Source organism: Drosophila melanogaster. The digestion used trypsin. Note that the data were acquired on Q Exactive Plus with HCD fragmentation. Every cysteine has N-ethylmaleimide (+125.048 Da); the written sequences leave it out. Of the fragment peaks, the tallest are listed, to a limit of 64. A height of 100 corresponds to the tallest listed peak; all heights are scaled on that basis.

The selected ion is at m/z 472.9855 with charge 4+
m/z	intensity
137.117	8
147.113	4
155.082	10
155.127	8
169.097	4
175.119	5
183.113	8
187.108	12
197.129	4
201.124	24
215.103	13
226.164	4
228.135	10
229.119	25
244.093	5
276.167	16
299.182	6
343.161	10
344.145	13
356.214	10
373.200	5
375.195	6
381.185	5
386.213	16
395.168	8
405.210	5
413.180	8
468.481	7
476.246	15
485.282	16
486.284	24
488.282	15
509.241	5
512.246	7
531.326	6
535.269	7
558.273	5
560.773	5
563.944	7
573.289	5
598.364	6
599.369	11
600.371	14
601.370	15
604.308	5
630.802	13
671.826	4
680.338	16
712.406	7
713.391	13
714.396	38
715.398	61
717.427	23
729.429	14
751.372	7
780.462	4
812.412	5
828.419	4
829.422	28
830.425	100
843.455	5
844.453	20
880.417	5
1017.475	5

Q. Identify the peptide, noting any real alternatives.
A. QASGSVVDKHEFQAETR
Conf.: very strong

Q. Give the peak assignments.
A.
y(1) 175.119
y(2) 276.167
y(3) 405.210
b(5)-H2O 413.180
prec-H2O++++ 468.481
y(4) 476.246
y(8)++ 509.241
b(6)-H2O 512.246
b(11)-H2O++ 560.773
y(15)+++ 563.944
y(9)++ 573.289
y(5) 604.308
y(10)++ 630.802
y(11)-NH3++ 671.826
y(11)++ 680.338
y(6) 751.372
y(7) 880.417
y(8) 1017.475

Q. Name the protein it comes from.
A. Heat shock protein 75 kDa, mitochondrial (Trap1, A1Z6L9), residues 57 to 73.

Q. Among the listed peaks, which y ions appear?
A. y1, y2, y3, y4, y5, y6, y7, y8, y9, y10, y11 and y15.